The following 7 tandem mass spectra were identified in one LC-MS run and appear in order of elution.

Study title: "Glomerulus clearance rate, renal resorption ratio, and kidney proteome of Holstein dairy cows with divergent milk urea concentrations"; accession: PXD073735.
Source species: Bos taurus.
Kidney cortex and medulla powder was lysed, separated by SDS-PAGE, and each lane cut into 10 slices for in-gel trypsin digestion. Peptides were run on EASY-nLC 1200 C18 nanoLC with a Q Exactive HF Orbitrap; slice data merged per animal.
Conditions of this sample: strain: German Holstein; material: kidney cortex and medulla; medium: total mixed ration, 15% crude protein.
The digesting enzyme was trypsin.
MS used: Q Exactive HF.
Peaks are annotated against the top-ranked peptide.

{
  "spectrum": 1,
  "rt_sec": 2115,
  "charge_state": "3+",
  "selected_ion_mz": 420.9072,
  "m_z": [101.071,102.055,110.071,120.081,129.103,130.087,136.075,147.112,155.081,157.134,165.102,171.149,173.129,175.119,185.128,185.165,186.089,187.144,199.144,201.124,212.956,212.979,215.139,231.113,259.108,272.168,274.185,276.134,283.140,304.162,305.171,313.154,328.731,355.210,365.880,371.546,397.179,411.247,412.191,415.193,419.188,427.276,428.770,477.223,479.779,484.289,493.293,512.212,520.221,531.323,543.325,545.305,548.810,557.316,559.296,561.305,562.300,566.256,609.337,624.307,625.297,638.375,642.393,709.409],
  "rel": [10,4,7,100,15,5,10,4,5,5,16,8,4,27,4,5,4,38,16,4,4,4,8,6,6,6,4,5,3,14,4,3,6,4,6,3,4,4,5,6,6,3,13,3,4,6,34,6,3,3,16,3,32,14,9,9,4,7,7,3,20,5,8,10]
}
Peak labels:
ion	m/z
y1 +R	175.119
y5^2+	328.731
y7^2+ +AE	428.770
y8^2+ +E	493.293
y9^2+ +Q	557.316
b2 +FQ	276.134
y3-NH3	427.276
y8-H2O^2+	484.289
y9-NH3^2+	548.810
b2-NH3	259.108
Q immonium	101.071
E immonium	102.055
F immonium	120.081
Possible sequences:
1. FQEAEVIIRR	99%
Modifications: none
Formula: C56H93N17O16
Calculated mass: 1259.6986 Da
Mass error: +0.9 ppm
Matched intensity: 41%
Protein: Solute carrier family 22 (Organic cation/carnitine transporter), member 5 (SLC22A5, Q2KJE9)
Protein positions: 290-299
Probably mixed in: ERELQNTVANLHVR [z=4] - y2 274.185, y3 411.247, b3 415.193, y5 638.375, y6 709.409

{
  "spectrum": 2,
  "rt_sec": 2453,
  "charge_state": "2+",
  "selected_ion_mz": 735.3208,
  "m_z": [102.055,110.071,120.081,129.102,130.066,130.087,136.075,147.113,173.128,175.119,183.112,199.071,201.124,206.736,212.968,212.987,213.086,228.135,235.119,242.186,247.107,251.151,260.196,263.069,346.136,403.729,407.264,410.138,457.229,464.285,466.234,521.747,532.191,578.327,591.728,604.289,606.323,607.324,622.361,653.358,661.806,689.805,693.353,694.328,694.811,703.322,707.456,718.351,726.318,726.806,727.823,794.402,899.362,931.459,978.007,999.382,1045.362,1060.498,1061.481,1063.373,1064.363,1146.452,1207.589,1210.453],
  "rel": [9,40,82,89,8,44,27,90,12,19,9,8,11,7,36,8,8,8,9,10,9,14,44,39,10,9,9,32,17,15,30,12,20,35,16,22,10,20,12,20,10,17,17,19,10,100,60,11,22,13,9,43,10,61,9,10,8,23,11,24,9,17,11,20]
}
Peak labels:
ion	m/z
y1 +K	147.113
y2 +L	260.196
y3 +F	407.264
y4 +G	464.285
y5 +N	578.327
y6 +D	693.353
y7 +T	794.402
y8 +H	931.459
y8^2+	466.234
y9 +E	1060.498
y10^2+ +F	604.289
y11^2+ +D	661.806
b2 +M(ox)D	263.069
b3 +F	410.138
b9	1063.373
b9^2+	532.191
b10 +F	1210.453
y1-H2O	129.102
y1-NH3	130.087
y2-H2O	242.186
y8-H2O^2+	457.229
y9-H2O^2+	521.747
b2-CH4SO	199.071
b3-CH4SO	346.136
b9-CH4SO	999.382
b9-H2O	1045.362
b10-CH4SO	1146.452
p-CH4SO^2+	703.322
p-H2O^2+	726.318
p-NH3^2+	726.806
E immonium	102.055
H immonium	110.071
F immonium	120.081
Possible sequences:
1. M(ox)DFEHTDNGFLK	99%
Modifications: oxidation on M1
Formula: C64H92N16O22S
Calculated mass: 1468.6293 Da
Mass error: -1.5 ppm
Matched intensity: 70%
Protein: Acyl-coenzyme A oxidase (ACOX2, A0AAA9TCA5)
Protein positions: 246-257

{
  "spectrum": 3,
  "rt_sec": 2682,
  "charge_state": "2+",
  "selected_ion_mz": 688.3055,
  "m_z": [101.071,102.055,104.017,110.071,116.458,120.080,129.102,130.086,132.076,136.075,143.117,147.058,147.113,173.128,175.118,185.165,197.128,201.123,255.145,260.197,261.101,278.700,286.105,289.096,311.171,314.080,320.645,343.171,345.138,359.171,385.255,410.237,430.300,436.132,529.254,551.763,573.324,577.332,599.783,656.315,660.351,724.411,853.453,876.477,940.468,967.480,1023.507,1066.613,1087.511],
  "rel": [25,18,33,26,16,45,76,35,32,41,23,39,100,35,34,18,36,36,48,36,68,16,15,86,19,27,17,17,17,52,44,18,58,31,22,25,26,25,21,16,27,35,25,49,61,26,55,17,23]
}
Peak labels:
ion	m/z
y1 +K	147.113
y2 +I	260.197
y4 +GL	430.300
y5 +M(ox)	577.332
y6 +F	724.411
y7 +E	853.453
y8 +S	940.468
y9 +M(ox)	1087.511
b2 +NC(pam)	289.096
b3 +M(ox)	436.132
y1-H2O	129.102
y1-NH3	130.086
y8-CH4SO	876.477
a2	261.101
E immonium	102.055
F immonium	120.080
Possible sequences:
1. NC(pam)M(ox)SEFM(ox)GLIK	99%
Modifications: propionamide on C2, oxidation on M3 and oxidation on M7
Formula: C57H94N14O19S3
Calculated mass: 1374.5982 Da
Mass error: -1.3 ppm
Matched intensity: 46%
Protein: Homogentisate 1,2-dioxygenase (HGD, A0A3Q1N7G4)
Protein positions: 404-414

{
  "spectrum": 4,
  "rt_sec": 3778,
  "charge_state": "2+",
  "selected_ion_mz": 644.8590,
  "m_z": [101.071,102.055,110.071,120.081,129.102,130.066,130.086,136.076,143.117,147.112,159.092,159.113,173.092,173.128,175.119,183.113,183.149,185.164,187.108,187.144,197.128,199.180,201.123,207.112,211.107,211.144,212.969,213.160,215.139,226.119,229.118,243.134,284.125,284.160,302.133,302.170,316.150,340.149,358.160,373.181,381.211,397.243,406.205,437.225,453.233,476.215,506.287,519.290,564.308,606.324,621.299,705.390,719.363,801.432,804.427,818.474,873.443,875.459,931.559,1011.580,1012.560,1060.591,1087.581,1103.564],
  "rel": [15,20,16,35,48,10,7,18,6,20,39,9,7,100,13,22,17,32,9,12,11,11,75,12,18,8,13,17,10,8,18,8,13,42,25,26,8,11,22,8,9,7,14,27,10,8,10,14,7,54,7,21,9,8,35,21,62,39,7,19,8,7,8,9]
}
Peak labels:
ion	m/z
y1 +K	147.112
y3 +FS	381.211
y5 +PQ	606.324
y6 +V	705.390
y7 +I	818.474
y8 +I	931.559
y9 +E	1060.591
b2 +EV	229.118
b3 +E	358.160
y1-H2O	129.102
y1-NH3	130.086
b2-H2O	211.107
b3-H2O	340.149
b4-H2O	453.233
a1	102.055
a2	201.123
Q immonium	101.071
F immonium	120.081
Possible sequences:
1. EVEIIVPQFSK	99%
Modifications: none
Formula: C60H97N13O18
Calculated mass: 1287.7075 Da
Mass error: -3.1 ppm
Matched intensity: 34%
Protein: Rhophilin-2 (RHPN2, A4FUC9)
Protein positions: 479-489

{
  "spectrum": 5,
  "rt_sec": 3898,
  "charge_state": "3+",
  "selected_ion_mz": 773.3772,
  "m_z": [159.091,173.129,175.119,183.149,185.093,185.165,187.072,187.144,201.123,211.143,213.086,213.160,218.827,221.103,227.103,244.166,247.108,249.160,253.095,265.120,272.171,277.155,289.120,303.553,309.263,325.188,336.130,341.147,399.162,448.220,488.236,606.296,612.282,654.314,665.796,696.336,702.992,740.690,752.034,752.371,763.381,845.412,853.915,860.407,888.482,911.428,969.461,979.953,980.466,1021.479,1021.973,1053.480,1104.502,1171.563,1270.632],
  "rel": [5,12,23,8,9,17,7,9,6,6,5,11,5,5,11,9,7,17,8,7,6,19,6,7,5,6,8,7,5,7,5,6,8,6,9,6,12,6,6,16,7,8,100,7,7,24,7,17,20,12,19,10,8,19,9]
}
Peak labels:
ion	m/z
y1 +R	175.119
y7	860.407
y11^2+	696.336
y14^2+ +PFA	853.915
y15^2+ +D	911.428
y16^2+ +H	979.953
y17^2+ +M(ox)	1053.480
b2 +VI	213.160
b5 +M(ox)HD	612.282
y14-NH3^2+	845.412
y17-CH4SO^2+	1021.479
a2	185.165
y17-CH4SO^2+ isotope	1021.973
Possible sequences:
1. VIM(ox)HDPFAMRPFFGYNFGR	90%
Modifications: oxidation on M3
Formula: C109H152N28O25S2
Calculated mass: 2317.0925 Da
Mass error: +7.5 ppm
Matched intensity: 42%
Protein: Phosphoenolpyruvate carboxykinase [GTP], mitochondrial (PCK2, F1MDS3)
Protein positions: 492-510

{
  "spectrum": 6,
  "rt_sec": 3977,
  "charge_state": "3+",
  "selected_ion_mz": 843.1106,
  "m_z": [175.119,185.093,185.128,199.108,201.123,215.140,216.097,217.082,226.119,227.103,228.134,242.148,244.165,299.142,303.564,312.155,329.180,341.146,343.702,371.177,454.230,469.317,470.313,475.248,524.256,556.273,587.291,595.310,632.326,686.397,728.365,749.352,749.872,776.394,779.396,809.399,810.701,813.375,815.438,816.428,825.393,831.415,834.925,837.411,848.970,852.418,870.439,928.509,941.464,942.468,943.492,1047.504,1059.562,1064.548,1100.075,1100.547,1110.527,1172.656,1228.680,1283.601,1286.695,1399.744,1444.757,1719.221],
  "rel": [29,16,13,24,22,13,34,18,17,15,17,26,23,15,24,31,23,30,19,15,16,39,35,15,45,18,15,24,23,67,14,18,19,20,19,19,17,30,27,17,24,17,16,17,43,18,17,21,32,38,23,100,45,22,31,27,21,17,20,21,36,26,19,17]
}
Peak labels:
ion	m/z
y6	686.397
y6^2+	343.702
y7 +E	815.438
y8 +I	928.509
y9 +M	1059.562
y10 +I	1172.656
y11 +N	1286.695
y15^2+	848.970
y19^2+	1064.548
y20^2+ +A	1100.075
b2 +QS	216.097
b3 +L	329.180
b3-NH3	312.155
b8-H2O	813.375
b11-H2O	1110.527
Possible sequences:
1. QSLADTTNPSLINIMIEPQGTRK	90%
Modifications: none
Formula: C107H183N31O37S
Calculated mass: 2526.3112 Da
Mass error: -0.5 ppm
Matched intensity: 29%
Protein: 2-hydroxyacyl-CoA lyase 1 (HACL1, F1MVP8)
Protein positions: 547-569

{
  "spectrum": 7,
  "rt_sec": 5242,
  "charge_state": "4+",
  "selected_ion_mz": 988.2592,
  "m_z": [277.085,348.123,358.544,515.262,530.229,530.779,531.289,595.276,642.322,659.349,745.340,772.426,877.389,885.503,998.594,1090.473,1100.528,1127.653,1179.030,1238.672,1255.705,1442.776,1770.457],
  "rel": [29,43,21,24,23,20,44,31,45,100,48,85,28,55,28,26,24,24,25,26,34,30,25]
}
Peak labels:
ion	m/z
y4	531.289
y5 +Q	659.349
y6 +I	772.426
y7 +L	885.503
y8 +L	998.594
y9 +E	1127.653
y10 +Q	1255.705
b2 +M(ox)E	277.085
b3 +A	348.123
b8	877.389
y5-NH3	642.322
y10-NH3	1238.672
b5-H2O	530.229
b11-H2O	1090.473
Possible sequences:
1. M(ox)EASLSELSGSVAQTVTQLQM(ox)TLASVQELLIQQQQK	90%
Modifications: oxidation on M1 and oxidation on M21
Formula: C166H285N45O61S2
Calculated mass: 3949.0024 Da
Mass error: +1.3 ppm
Matched intensity: 70%
Protein: Peroxisomal membrane protein PEX14 (PEX14, A0AAA9S740)
Protein positions: 197-232